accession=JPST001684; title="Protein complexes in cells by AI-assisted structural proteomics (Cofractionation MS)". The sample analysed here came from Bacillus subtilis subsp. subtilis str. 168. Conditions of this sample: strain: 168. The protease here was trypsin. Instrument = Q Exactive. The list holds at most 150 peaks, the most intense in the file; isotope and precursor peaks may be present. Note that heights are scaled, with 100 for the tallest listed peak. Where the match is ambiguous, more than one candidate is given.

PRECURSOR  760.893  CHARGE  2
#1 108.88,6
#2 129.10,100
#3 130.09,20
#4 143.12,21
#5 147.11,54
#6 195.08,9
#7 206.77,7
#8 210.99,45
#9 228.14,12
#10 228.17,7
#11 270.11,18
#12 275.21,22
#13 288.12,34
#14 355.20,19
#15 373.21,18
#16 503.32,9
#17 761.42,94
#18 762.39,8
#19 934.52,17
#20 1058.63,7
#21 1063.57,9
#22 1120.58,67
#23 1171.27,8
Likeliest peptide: ETGIGESTKDEVKK
Confidence: near certain, 99%
Runners-up: none in contention
Mods: none
Molecular formula: C63H109N17O26
Calculated mass: 1519.7730 Da
Bonds covered: 7 of 13
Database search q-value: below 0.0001
Protein: PTS system trehalose-specific EIIBC component (treP, P39794)
Species: Bacillus subtilis
Measured neutral mass: 1519.771 Da
Stretches of unproven order: E1-G3, S7-D10, E11-V12
What each peak is:
y1: 147.11
y2: 275.21
y4: 503.32
y8: 934.52
y9: 1063.57
y10: 1120.58
b3: 288.12
y1-H2O: 129.10
y1-NH3: 130.09
b3-H2O: 270.11
internal-GIG: 228.14
internal-VK: 228.17